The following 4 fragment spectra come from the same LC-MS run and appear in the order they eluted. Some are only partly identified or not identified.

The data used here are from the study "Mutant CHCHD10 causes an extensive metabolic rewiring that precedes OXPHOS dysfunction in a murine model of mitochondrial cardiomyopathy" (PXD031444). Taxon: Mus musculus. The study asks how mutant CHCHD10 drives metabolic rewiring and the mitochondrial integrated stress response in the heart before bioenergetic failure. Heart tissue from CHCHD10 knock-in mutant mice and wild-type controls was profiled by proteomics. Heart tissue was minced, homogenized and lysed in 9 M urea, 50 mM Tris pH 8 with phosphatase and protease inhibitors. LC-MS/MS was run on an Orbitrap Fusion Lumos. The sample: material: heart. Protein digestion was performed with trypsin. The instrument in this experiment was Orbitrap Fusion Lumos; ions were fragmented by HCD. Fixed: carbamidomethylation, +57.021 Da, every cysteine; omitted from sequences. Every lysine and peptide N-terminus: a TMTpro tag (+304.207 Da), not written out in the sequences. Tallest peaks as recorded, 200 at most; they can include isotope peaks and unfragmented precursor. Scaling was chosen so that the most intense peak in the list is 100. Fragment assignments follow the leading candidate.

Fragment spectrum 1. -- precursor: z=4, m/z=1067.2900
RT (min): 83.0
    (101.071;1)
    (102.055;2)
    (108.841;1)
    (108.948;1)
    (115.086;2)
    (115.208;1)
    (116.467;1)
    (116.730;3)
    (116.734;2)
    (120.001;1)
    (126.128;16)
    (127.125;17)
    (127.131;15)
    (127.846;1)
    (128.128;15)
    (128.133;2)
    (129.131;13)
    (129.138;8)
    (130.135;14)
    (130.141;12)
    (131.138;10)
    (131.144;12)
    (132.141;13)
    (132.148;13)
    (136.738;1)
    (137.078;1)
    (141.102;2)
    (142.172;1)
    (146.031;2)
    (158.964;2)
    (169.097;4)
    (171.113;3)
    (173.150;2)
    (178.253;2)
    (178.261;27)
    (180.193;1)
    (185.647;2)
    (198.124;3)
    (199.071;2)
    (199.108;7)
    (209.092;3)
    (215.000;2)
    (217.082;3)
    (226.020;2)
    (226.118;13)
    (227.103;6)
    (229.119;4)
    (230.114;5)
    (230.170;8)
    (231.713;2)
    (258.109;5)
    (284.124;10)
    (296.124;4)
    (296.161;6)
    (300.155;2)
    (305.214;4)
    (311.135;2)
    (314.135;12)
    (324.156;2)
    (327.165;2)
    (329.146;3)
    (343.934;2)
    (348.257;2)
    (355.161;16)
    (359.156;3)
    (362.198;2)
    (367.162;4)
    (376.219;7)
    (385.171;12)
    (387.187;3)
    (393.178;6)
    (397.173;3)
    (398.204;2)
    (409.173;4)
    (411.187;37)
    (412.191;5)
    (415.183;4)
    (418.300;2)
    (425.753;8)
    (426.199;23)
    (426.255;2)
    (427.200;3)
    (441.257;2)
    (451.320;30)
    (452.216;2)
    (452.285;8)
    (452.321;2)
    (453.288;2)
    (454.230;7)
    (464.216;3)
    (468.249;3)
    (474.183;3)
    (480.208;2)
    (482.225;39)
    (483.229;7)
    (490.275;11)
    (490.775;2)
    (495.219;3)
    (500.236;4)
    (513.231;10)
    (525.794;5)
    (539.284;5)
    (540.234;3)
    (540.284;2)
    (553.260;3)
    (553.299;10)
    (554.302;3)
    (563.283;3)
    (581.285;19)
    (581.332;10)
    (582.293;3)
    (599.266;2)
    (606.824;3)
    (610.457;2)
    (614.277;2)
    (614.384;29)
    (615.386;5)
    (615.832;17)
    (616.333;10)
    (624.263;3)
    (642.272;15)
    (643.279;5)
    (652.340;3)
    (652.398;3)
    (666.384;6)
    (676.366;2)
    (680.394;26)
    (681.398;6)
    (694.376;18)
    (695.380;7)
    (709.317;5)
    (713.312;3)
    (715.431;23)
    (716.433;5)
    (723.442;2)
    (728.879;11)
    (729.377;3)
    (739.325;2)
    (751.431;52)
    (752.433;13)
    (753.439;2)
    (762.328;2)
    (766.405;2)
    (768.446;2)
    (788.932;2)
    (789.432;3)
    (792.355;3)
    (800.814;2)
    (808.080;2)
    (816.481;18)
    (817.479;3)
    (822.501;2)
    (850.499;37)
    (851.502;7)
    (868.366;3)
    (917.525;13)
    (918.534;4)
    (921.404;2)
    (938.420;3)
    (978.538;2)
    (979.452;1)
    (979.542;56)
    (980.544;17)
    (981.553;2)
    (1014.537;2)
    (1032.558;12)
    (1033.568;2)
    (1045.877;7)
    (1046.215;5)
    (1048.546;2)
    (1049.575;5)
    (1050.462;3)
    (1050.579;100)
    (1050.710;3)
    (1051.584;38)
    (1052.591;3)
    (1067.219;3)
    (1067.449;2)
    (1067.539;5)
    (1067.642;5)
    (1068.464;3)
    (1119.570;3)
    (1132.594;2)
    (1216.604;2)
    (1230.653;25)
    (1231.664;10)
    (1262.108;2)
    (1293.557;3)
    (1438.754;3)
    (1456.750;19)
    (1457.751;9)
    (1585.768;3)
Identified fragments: 451.320 -> y1, 614.384 -> y2, 715.431 -> y3, 816.481 -> y4, 917.525 -> y5, 1032.558 -> y6, 1230.653 -> y8, 615.832 -> y8++, 1456.750 -> y10, 728.879 -> y10++, 1262.108 -> y20++, 452.285 -> b1, 581.332 -> b2, 680.394 -> b3, 751.431 -> b4, 850.499 -> b5, 979.542 -> b6, 1050.579 -> b7, 1014.537 -> y6-H2O, 606.824 -> y8-H2O++, 652.398 -> a3, 723.442 -> a4, 822.501 -> a5, 141.102 -> int(AP-CO), 169.097 -> int(AP), 171.113 -> int(VA), 198.124 -> int(PQ-CO), 199.071 -> int(TD-H2O), 199.108 -> int(PT), 209.092 -> int(EP-H2O), 217.082 -> int(TD), 226.118 -> int(PQ), 227.103 -> int(EP), 229.119 -> int(Q[Deamidated]V), 230.114 -> int(TQ), 258.109 -> int(QE), 284.124 -> int(PAD), 296.124 -> int(PTD-H2O), 296.161 -> int(PPT), 300.155 -> int(Q[Deamidated]VA), 311.135 -> int(QEA-H2O), 314.135 -> int(PTD), 324.156 -> int(PEP), 329.146 -> int(QEA), 355.161 -> int(PQE), 359.156 -> int(TQE), 385.171 -> int(PTDA), 387.187 -> int(TDAV), 411.187 -> int(PPTD), 415.183 -> int(PTDT), 426.199 -> int(PQEA), 468.249 -> int(LPQE), 474.183 -> int(DTQE), 482.225 -> int(PPTDA), 513.231 -> int(PADTQ), 540.234 -> int(PEPTD), 642.272 -> int(PADTQE), 101.071 -> imm Q, 102.055 -> imm E, 305.214 -> intact tag, 126.128 -> tag reporter, 127.125 -> tag reporter, 127.131 -> tag reporter, 128.128 -> tag reporter, 128.133 -> tag reporter, 129.131 -> tag reporter, 129.138 -> tag reporter, 130.135 -> tag reporter, 130.141 -> tag reporter, 131.138 -> tag reporter, 131.144 -> tag reporter, 132.141 -> tag reporter, 132.148 -> tag reporter, 412.191 -> int(PPTD) isotope, 427.200 -> int(PQEA) isotope, 452.321 -> y1 isotope, 453.288 -> b1 isotope, 483.229 -> int(PPTDA) isotope, 615.386 -> y2 isotope, 616.333 -> y8++ isotope, 643.279 -> int(PADTQE) isotope, 681.398 -> b3 isotope, 716.433 -> y3 isotope, 729.377 -> y10++ isotope, 752.433 -> b4 isotope, 753.439 -> b4 2nd isotope, 817.479 -> y4 isotope, 851.502 -> b5 isotope, 918.534 -> y5 isotope, 980.544 -> b6 isotope, 981.553 -> b6 2nd isotope, 1033.568 -> y6 isotope, 1051.584 -> b7 isotope, 1052.591 -> b7 2nd isotope, 1231.664 -> y8 isotope, 1457.751 -> y10 isotope
Leading candidate: FQ[Deamidated]VAVEAPPTDAVLPQEAPADTQEPEPTDTTTYK [probable]

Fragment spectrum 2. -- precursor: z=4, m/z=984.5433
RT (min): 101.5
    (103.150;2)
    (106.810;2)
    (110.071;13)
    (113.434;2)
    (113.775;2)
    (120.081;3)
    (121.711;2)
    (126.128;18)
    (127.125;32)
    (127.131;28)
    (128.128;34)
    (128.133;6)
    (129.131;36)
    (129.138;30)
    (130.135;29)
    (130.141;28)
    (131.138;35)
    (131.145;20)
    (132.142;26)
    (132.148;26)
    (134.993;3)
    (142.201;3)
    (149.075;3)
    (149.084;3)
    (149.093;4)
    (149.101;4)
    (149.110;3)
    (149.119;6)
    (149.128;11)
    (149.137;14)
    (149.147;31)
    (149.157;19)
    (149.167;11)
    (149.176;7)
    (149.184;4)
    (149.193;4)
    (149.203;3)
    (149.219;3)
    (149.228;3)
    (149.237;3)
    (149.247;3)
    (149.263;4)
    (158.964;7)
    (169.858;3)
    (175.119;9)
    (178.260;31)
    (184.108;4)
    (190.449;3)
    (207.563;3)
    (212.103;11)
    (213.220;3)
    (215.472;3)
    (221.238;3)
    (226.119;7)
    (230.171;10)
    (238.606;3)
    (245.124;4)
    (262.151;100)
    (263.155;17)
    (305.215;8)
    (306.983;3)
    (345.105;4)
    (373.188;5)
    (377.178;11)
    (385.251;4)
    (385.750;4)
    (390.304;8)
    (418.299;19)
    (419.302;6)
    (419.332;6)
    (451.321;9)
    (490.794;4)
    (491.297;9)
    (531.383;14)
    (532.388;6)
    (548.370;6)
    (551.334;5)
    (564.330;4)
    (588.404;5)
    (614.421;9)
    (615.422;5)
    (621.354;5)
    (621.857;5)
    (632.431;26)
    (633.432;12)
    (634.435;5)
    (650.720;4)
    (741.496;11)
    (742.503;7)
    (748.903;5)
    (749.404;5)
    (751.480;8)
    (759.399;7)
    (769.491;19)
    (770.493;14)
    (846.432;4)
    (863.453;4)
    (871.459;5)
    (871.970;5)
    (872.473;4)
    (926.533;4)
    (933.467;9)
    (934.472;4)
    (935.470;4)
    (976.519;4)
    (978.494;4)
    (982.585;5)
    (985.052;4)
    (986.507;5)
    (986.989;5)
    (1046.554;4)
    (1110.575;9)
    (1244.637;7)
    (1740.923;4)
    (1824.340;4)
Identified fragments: 175.119 -> y1, 262.151 -> y2, 377.178 -> y3, 759.399 -> y7, 846.432 -> y8, 933.467 -> y9, 1046.554 -> y10, 926.533 -> y14++, 418.299 -> b1, 531.383 -> b2, 632.431 -> b3, 769.491 -> b4, 385.251 -> b4++, 490.794 -> b6++, 564.330 -> b7++, 621.354 -> b8++, 871.459 -> b13++, 245.124 -> y2-NH3, 614.421 -> b3-H2O, 751.480 -> b4-H2O, 748.903 -> b11-NH3++, 390.304 -> a1, 741.496 -> a4, 184.108 -> int(PN-CO), 212.103 -> int(PN), 345.105 -> int(DND), 110.071 -> imm H, 120.081 -> imm F, 305.215 -> intact tag, 126.128 -> tag reporter, 127.125 -> tag reporter, 127.131 -> tag reporter, 128.128 -> tag reporter, 128.133 -> tag reporter, 129.131 -> tag reporter, 129.138 -> tag reporter, 130.135 -> tag reporter, 130.141 -> tag reporter, 131.138 -> tag reporter, 131.145 -> tag reporter, 132.142 -> tag reporter, 132.148 -> tag reporter, 263.155 -> y2 isotope, 385.750 -> b4++ isotope, 419.302 -> b1 isotope, 532.388 -> b2 isotope, 615.422 -> b3-H2O isotope, 621.857 -> b8++ isotope, 633.432 -> b3 isotope, 634.435 -> b3 2nd isotope, 742.503 -> a4 isotope, 749.404 -> b11-NH3++ isotope, 770.493 -> b4 isotope, 934.472 -> y9 isotope, 935.470 -> y9 2nd isotope
Leading candidate: IITHPNFNGNTLDNDIM[Oxidation]LIKLSSPATLN[Deamidated]SR [probable]

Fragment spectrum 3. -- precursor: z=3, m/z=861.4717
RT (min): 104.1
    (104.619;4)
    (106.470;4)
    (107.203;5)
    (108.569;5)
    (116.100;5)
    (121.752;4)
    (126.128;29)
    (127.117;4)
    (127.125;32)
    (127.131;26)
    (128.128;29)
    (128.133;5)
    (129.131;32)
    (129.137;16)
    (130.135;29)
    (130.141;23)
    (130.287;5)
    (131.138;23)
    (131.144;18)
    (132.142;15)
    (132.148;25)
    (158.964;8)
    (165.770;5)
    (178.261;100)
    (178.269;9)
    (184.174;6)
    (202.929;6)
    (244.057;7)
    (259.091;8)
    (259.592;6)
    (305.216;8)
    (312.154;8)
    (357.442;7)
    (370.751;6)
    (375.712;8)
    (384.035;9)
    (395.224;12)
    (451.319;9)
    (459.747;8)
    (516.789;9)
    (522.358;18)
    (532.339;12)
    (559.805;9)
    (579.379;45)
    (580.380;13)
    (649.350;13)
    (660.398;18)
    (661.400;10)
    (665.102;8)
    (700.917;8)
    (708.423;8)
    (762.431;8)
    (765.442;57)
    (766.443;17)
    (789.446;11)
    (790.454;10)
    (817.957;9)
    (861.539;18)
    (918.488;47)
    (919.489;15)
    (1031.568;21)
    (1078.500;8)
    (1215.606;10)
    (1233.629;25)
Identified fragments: 451.319 -> y1, 765.442 -> y5, 532.339 -> b2, 660.398 -> b3, 789.446 -> b4, 918.488 -> b5, 1031.568 -> b6, 1233.629 -> b8, 559.805 -> y8-NH3++, 1215.606 -> b8-H2O, 305.216 -> intact tag, 126.128 -> tag reporter, 127.125 -> tag reporter, 127.131 -> tag reporter, 128.128 -> tag reporter, 128.133 -> tag reporter, 129.131 -> tag reporter, 129.137 -> tag reporter, 130.135 -> tag reporter, 130.141 -> tag reporter, 131.138 -> tag reporter, 131.144 -> tag reporter, 132.142 -> tag reporter, 132.148 -> tag reporter, 661.400 -> b3 isotope, 766.443 -> y5 isotope, 790.454 -> b4 isotope, 919.489 -> b5 isotope
Leading candidate: NLQQ[Deamidated]EISDLTEQIAEGGK [probable]

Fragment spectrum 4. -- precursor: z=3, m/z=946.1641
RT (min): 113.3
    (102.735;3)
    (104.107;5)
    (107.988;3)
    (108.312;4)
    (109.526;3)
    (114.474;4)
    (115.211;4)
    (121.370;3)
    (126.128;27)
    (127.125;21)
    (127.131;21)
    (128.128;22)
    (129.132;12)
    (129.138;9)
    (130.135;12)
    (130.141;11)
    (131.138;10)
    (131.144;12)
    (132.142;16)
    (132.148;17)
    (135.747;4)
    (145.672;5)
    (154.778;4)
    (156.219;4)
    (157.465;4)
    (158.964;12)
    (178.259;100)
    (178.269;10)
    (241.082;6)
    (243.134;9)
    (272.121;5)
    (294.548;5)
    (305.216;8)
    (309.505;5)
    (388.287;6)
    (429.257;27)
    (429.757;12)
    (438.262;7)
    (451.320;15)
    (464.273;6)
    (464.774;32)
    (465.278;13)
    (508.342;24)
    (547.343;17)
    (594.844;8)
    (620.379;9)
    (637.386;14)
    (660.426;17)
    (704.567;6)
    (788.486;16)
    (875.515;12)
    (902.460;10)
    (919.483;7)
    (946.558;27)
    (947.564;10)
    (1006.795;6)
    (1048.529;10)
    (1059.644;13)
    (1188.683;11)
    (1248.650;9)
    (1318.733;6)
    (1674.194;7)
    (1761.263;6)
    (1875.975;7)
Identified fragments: 451.320 -> y1, 508.342 -> y2, 637.386 -> y3, 919.483 -> y5, 1048.529 -> y6, 1248.650 -> y8, 547.343 -> b2, 660.426 -> b3, 788.486 -> b4, 875.515 -> b5, 1059.644 -> b7, 1188.683 -> b8, 902.460 -> y5-NH3, 305.216 -> intact tag, 126.128 -> tag reporter, 127.125 -> tag reporter, 127.131 -> tag reporter, 128.128 -> tag reporter, 129.132 -> tag reporter, 129.138 -> tag reporter, 130.135 -> tag reporter, 130.141 -> tag reporter, 131.138 -> tag reporter, 131.144 -> tag reporter, 132.142 -> tag reporter, 132.148 -> tag reporter
Leading candidate: LELQSALEEAEASLEH[Oxidation]EEGK [likely]